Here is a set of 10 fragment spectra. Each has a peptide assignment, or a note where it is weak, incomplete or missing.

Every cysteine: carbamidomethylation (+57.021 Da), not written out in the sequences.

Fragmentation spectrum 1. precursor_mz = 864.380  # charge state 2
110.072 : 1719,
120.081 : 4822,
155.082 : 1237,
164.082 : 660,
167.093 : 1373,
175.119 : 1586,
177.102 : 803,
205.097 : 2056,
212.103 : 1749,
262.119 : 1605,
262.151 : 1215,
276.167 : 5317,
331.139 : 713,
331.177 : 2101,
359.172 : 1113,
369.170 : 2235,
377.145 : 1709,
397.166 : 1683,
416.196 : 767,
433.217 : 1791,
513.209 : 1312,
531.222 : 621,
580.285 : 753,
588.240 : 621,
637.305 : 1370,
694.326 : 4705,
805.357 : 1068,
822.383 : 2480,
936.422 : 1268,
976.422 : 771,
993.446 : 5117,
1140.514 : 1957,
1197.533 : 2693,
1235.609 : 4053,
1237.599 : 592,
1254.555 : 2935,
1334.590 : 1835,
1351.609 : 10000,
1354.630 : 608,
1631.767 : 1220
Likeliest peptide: NDFPLFDNCNWSAK (25%)
Assigned peaks:
* 1351.609 = y11
* 120.081 = Imm-F
* 1254.555 = y10
* 1334.590 = y11-NH3
* 377.145 = b3

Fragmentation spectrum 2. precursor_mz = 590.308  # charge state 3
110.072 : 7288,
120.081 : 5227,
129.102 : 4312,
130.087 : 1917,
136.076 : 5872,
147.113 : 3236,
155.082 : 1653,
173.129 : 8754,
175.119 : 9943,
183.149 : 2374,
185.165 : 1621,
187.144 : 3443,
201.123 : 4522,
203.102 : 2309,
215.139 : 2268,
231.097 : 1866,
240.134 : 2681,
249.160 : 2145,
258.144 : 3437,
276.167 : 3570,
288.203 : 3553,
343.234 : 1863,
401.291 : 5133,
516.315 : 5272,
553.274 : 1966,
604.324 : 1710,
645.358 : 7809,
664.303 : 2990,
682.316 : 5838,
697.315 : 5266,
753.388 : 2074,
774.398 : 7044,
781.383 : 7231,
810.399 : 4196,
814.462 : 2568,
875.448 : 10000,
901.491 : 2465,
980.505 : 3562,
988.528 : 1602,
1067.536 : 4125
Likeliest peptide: TVIKEMSIMWANFAK (80%)
Assigned peaks:
* 173.129 = a2
* 120.081 = Imm-F
* 201.123 = b2
* 129.102 = y1-H2O
* 1067.536 = y9
* 980.505 = y8
* 147.113 = y1
* 240.134 = y4(2+)
* 130.087 = y1-NH3

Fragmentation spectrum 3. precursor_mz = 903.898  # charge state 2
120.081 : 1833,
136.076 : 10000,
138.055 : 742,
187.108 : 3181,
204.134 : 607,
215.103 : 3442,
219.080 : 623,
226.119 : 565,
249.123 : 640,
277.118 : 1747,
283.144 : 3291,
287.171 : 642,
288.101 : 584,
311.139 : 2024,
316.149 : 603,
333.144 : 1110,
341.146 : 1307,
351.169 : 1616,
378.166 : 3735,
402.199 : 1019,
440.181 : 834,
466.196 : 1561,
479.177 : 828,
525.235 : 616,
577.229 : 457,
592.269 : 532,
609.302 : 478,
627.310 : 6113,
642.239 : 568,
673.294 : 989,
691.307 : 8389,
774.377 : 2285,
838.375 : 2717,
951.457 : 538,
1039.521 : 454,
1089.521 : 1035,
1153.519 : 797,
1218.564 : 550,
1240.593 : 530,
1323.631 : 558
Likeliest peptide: DVYFESDIFPQDM(+15.99)GK (95%)
Calculated monoisotopic mass: 1805.7818 Da
Assigned peaks:
* 136.076 = Imm-Y
* 691.307 = y6
* 627.310 = y6-CH4SO
* 378.166 = b3
* 215.103 = b2
* 283.144 = YF-CO internal
* 187.108 = a2
* 838.375 = y7
* 774.377 = y7-CH4SO
* 311.139 = YF internal
* 120.081 = Imm-F
* 277.118 = FE internal
* 351.169 = y3
* 466.196 = y4
* 341.146 = PQD internal
* 1089.521 = y10-CH4SO
* 402.199 = y4-CH4SO
* 673.294 = y6-H2O
* 440.181 = YFE internal
* 479.177 = FESD internal
* 1153.519 = y10
* 287.171 = y3-CH4SO
* 249.123 = FE-CO internal
* 525.235 = b4
* 204.134 = y2
* 316.149 = SDI internal
* 226.119 = PQ internal
* 1218.564 = y11-CH4SO
* 951.457 = y8
* 577.229 = y5-NH3

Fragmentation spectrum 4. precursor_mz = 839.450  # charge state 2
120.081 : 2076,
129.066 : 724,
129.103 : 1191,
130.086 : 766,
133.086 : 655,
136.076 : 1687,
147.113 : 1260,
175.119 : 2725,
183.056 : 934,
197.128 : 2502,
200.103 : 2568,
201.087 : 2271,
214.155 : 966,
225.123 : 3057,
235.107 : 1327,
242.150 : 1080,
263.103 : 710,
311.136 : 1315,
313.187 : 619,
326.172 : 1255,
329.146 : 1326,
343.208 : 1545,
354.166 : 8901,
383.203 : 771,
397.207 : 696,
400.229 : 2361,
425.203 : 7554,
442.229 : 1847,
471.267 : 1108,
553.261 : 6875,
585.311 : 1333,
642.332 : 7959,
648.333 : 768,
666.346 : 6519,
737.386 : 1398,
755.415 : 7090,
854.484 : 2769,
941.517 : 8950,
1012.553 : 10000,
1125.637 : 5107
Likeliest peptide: unidentified

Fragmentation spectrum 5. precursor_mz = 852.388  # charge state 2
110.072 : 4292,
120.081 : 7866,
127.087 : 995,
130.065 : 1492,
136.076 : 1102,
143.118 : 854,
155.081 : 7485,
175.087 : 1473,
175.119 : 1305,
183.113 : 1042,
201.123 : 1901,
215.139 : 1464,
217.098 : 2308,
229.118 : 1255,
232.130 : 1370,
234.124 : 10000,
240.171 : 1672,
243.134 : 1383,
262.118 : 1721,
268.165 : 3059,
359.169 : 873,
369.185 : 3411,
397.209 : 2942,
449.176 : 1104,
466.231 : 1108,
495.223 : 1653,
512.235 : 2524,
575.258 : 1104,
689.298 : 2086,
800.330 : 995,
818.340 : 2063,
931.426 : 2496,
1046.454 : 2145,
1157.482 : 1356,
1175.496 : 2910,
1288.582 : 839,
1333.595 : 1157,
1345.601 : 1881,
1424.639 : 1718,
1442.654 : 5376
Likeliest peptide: none found

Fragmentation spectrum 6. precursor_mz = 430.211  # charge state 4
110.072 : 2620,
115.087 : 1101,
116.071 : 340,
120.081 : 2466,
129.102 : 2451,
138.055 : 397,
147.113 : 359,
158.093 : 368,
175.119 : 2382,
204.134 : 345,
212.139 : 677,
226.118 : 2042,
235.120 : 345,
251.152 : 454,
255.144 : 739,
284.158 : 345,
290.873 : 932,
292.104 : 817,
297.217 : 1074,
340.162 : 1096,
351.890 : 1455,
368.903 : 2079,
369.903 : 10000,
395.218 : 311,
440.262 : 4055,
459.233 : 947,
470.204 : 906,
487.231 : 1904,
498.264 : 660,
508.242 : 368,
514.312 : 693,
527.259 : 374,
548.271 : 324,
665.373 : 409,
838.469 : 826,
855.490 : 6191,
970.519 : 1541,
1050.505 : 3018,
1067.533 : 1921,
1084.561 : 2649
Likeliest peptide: no peptide assigned

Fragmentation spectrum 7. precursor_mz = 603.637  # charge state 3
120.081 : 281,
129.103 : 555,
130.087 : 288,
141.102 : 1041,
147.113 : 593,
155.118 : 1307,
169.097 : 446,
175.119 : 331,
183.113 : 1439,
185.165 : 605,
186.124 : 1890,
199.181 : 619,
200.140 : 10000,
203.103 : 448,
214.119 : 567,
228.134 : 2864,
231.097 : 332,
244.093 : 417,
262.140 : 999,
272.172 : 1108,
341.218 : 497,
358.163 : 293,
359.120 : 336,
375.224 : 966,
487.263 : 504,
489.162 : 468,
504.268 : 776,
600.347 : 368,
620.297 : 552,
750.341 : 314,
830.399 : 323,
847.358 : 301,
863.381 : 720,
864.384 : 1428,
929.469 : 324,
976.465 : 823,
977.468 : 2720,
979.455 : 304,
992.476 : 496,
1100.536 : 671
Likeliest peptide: ILNNFTKNINDNM(+15.99)NK (60%)
Assigned peaks:
* 864.384 = y7
* 199.181 = a2
* 147.113 = y1
* 129.103 = y1-H2O
* 341.218 = b3
* 847.358 = y7-NH3
* 130.087 = y1-NH3
* 120.081 = Imm-F

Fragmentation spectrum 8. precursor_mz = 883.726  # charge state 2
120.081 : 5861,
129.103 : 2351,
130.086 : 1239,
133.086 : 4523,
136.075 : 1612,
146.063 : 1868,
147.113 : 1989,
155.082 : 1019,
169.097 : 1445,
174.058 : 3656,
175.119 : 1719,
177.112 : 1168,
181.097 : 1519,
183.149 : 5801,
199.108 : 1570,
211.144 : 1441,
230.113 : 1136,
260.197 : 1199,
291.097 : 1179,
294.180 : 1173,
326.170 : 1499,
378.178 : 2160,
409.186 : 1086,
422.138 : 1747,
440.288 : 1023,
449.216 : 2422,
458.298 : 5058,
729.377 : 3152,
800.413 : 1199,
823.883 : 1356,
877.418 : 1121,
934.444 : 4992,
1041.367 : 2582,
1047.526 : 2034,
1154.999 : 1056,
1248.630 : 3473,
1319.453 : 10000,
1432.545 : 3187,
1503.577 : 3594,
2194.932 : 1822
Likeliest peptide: no peptide assigned

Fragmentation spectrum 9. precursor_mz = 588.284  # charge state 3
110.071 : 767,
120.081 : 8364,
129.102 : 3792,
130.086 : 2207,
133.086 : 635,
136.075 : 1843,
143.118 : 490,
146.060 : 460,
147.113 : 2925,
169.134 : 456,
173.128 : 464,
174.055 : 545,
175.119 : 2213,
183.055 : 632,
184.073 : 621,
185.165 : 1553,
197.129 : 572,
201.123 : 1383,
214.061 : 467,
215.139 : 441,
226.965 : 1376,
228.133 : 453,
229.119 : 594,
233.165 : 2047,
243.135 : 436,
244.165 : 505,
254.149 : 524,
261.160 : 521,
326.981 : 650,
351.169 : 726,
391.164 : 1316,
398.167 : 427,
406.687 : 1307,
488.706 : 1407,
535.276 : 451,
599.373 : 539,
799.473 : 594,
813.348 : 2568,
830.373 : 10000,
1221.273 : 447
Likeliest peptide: no confident match

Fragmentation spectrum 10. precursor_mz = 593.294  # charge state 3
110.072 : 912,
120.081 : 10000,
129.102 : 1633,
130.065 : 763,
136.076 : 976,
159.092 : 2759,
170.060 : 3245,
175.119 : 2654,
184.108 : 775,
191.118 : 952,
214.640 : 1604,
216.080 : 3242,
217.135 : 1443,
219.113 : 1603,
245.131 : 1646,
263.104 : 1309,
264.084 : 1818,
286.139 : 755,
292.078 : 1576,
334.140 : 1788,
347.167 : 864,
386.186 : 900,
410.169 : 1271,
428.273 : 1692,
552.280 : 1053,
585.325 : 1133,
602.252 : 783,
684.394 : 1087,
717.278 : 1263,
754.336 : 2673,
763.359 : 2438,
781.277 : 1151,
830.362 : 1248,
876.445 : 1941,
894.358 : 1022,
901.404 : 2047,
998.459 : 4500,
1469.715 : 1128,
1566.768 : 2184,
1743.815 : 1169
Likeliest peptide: no confident match

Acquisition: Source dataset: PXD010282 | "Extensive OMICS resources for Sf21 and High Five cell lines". Species in the dataset: Spodoptera frugiperda and Trichoplusia ni. The proteins underwent trypsin digestion. These are deconvoluted peaks, so an ion of higher charge, the precursor included, can appear at its 1+ m/z.